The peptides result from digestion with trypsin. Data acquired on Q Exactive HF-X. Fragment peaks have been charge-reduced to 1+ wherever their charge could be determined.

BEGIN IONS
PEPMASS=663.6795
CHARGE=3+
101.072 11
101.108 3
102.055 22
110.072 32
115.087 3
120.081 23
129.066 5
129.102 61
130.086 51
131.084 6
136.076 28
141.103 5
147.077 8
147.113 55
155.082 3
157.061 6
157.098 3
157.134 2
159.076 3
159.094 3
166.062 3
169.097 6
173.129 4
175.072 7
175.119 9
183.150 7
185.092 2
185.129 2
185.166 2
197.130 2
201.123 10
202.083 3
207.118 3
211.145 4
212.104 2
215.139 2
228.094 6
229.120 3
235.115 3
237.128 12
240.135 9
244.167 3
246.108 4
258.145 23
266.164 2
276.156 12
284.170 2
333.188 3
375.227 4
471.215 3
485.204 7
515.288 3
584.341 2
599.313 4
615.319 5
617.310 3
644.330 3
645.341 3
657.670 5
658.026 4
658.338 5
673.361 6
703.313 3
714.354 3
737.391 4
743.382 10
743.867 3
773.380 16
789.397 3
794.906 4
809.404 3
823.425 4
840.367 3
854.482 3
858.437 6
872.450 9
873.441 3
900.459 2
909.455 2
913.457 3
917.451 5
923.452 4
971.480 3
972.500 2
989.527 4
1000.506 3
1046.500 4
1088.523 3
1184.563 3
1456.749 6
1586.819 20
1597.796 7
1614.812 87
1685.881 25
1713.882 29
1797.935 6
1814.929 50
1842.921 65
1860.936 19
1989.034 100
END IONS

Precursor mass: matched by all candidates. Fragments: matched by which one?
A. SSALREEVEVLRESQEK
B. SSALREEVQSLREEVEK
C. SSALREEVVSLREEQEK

Answer: B (SSALREEVQSLREEVEK).

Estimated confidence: 99%
Annotated peaks: 147.11 = y1+ | 276.16 = y2+ | 375.23 = y3+ | 789.40 = y6+ | 989.53 = y8+ | 673.36 = y11++ | 1814.93 = y15+ | 175.07 = b2+ | 246.11 = b3+ | 515.29 = b5+ | 644.33 = b6+ | 773.38 = b7+ | 872.45 = b8+ | 1000.51 = b9+ | 743.38 = b13++ | 1614.81 = b14+ | 1713.88 = b15+ | 1842.92 = b16+ | 129.10 = y1-H2O+ | 130.09 = y1-NH3+ | 258.15 = y2-H2O+ | 972.50 = y8-NH3+ | 1456.75 = y12-H2O+ | 1797.94 = y15-NH3+ | 157.06 = b2-H2O+ | 228.09 = b3-H2O+ | 1597.80 = b14-NH3+ | 913.46 = b16-NH3++ | 147.08 = a2+ | 1586.82 = a14+ | 1685.88 = a15+ | 657.67 = precursor-H2O+++ | 1989.03 = precursor+ | 157.13 = internal-AL-CO | 159.08 = internal-SA | 173.13 = internal-SL-CO | 185.13 = internal-AL | 201.12 = internal-SL | 229.12 = internal-EV | 101.07 = Q immonium | 101.11 = K immonium | 102.06 = E immonium